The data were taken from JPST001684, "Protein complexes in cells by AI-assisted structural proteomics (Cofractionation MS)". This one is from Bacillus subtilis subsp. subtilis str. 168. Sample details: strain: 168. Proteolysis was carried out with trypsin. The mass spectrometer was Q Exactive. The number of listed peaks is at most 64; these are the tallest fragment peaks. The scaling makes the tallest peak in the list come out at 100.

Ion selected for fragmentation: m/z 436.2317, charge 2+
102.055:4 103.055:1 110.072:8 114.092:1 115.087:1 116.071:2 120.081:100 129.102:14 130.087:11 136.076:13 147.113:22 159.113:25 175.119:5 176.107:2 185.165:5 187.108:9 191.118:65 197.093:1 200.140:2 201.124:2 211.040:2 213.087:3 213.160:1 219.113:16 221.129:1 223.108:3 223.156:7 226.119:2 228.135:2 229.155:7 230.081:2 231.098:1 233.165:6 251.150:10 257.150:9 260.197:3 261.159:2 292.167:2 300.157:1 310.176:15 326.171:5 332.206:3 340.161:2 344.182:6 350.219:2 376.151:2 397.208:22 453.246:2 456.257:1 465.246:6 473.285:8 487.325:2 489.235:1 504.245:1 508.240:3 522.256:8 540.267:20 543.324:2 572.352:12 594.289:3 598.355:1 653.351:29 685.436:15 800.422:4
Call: AFIE(+14.02)SYK [90%]
Precursor mass error: +0.1 ppm
Explained intensity: 69%
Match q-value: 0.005
Protein match: FMN-dependent NADH:quinone oxidoreductase 2 (azoR2, O32224)
Protein positions: 25-31
Measured neutral mass: 870.449 Da
Identified fragments: 147.113 = y1, 310.176 = y2, 397.208 = y3, 540.267 = y4, 653.351 = y5, 800.422 = y6, 219.113 = b2, 129.102 = y1-H2O, 130.087 = y1-NH3, 292.167 = y2-H2O, 522.256 = y4-H2O, 191.118 = a2, 213.087 = int. E(+14.02)S-H2O, 229.155 = int. IE(+14.02)-CO, 231.098 = int. E(+14.02)S, 233.165 = int. FI-CO, 257.150 = int. IE(+14.02), 261.159 = int. FI, 326.171 = int. IE(+14.02)S-H2O, 344.182 = int. IE(+14.02)S, 120.081 = imm F, 136.076 = imm Y